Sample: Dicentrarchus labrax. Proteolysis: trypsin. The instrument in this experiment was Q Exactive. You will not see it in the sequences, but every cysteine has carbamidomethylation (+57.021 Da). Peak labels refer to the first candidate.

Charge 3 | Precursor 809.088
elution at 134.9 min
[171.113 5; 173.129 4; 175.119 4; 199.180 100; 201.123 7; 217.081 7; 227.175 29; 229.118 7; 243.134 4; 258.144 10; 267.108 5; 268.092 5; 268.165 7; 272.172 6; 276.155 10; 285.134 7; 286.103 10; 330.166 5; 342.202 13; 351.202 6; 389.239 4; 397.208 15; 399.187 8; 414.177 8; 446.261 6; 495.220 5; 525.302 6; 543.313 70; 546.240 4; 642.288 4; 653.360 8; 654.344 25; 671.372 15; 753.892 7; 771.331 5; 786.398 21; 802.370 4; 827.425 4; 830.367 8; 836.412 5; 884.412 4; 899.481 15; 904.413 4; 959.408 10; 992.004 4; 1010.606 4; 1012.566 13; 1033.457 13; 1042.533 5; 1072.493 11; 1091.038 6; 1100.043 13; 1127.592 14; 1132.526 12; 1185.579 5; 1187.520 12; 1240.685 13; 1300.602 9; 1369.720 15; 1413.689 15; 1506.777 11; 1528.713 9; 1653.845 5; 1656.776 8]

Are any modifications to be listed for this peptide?
Modifications to report: none.

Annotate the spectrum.
171.113: internal-GL | 173.129: internal-SI-CO | 199.180: a(2) | 201.123: internal-SI | 217.081: internal-DT | 227.175: b(2) | 229.118: internal-LD | 243.134: internal-IE | 258.144: y(2)-H2O | 267.108: internal-HE | 268.165: internal-PGL | 276.155: y(2) | 285.134: internal-FH | 330.166: internal-LDT | 342.202: b(3) | 389.239: y(3) | 397.208: internal-PGLE | 414.177: internal-EFH | 446.261: y(4) | 495.220: internal-HELD | 525.302: y(5)-H2O | 543.313: y(5) | 653.360: y(6)-H2O | 654.344: y(6)-NH3 | 671.372: y(6) | 753.892: y(13)^2 | 786.398: y(7) | 827.425: y(14)^2 | 899.481: y(8) | 992.004: y(17)^2 | 1012.566: y(9) | 1042.533: y(18)^2 | 1091.038: y(19)-H2O^2 | 1100.043: y(19)^2 | 1127.592: y(10) | 1185.579: b(10) | 1240.685: y(11) | 1369.720: y(12) | 1413.689: b(12) | 1506.777: y(13) | 1653.845: y(14)

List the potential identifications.
* LLDTSIEFHELDLLDQPGLEK - 0.99

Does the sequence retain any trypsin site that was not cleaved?
None present.

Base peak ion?
m/z 199.180 is a(2): the first 2 residues (LL), charge 1+, minus CO.

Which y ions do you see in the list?
y2, y3, y4, y5, y6, y7, y8, y9, y10, y11, y12, y13, y14, y17, y18 and y19.

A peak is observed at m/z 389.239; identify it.
You are looking at y(3) at m/z 389.239, which corresponds to the last 3 residues (LEK), charge 1+.